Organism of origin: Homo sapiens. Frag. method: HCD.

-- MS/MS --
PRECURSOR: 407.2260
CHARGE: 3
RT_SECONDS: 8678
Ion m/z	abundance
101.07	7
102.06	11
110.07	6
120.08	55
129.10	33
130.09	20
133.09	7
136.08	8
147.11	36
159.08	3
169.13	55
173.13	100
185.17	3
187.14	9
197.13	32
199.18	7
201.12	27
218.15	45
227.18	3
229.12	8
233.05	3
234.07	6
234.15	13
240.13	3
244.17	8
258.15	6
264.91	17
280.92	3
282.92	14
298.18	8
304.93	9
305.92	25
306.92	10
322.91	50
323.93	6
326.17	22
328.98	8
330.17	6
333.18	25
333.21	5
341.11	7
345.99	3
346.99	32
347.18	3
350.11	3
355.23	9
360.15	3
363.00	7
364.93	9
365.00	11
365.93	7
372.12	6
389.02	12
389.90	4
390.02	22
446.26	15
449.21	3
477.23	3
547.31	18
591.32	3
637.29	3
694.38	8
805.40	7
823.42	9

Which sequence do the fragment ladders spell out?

Taking the precursor at m/z 407.2260 with its charge of 3+, we get a neutral mass of 1218.656 Da.

y series from the C-terminal end, starting value H2O + H+ (19.018):
y1 147.11: +128.09 = K
y2 218.15: +71.04 = A
y3 333.18: +115.03 = D
y4 446.26: +113.08 = L/I
y5 547.31: +101.05 = T
y6 694.38: +147.07 = F
y7 823.42: +129.04 = E
Subtracting the last y ion from MH+: 396.24 = an unread stretch

In the b series, reading runs from the N-terminus and begins at a proton (1.007):
b2 201.12: +200.11 = possibly L/I + S, or T + V (order not shown)
b3 298.18: +97.06 = P

From b 298.18, y 823.42 and the neutral mass: 99.07 = V

What the steps support is [200.11 Da]PVEFTLDAK; they leave the rest open. Read L as L or I.

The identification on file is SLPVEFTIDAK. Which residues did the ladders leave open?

Gap 200.11 -> SL (200.116)
Total: 1218.650 Da calculated, 1218.656 Da from the precursor.

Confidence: confident, 99%
Peak labels: 173.13 is a_2, 120.08 is imm. F, 169.13 is int. PV-CO, 218.15 is y_2, 147.11 is y_1, 129.10 is y_1-H2O, 197.13 is int. PV, 201.12 is b_2, 333.18 is y_3, 326.17 is int. PVE, 130.09 is y_1-NH3, 547.31 is y_5, 446.26 is y_4, 102.06 is imm. E, 823.42 is y_7, 298.18 is b_3, 229.12 is int. VE, 694.38 is y_6, 805.40 is y_7-H2O, 330.17 is int. TID